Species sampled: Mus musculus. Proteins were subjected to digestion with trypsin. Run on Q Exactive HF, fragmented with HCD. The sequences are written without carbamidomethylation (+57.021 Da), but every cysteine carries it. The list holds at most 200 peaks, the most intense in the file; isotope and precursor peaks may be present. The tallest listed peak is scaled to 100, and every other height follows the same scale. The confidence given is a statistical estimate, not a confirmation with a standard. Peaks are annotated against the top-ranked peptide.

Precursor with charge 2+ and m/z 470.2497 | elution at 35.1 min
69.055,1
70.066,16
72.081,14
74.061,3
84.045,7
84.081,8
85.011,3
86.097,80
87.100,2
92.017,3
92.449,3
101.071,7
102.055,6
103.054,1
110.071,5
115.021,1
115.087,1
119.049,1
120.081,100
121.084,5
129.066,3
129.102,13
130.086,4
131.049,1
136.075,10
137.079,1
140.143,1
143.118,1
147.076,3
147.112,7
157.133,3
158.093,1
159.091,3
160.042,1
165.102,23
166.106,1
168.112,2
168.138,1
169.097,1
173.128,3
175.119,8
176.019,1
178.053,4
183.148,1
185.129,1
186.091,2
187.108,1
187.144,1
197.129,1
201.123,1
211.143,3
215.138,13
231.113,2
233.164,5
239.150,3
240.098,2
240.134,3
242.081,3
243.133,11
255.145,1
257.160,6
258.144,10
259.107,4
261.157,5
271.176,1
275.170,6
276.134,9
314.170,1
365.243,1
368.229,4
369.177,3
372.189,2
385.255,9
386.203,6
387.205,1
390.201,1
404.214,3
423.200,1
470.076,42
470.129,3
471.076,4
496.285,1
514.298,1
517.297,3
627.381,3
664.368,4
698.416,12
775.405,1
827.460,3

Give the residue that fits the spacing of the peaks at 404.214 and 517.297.
gap=113.083; residue=leucine or isoleucine (L/I); residue mass=113.084

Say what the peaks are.
84.045 immonium E-18, 84.081 immonium K-17, 86.097 immonium L/I, 87.100 immonium L/I M+1, 101.071 immonium Q, 102.055 immonium E, 120.081 immonium F, 121.084 immonium F M+1, 129.102 y1-18, 130.086 y1-17, 147.112 y1, 233.164 int FL-28, 257.160 y2-18, 258.144 y2-17, 259.107 b2-17, 261.157 int FL, 275.170 y2, 276.134 b2, 372.189 int FLE-18, 386.203 y3-18, 387.205 y3-18 M+1, 390.201 int FLE, 404.214 y3, 423.200 b3, 517.297 y4, 664.368 y5, 775.405 y6-17

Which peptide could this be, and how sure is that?
FQFLEQK (almost certain)
Looks chimeric with: LELAEPLR (2+, m/z 470.78): 175.119 y1, 243.133 b2, 385.255 y3, 514.298 y4, 698.416 y6, 827.460 y7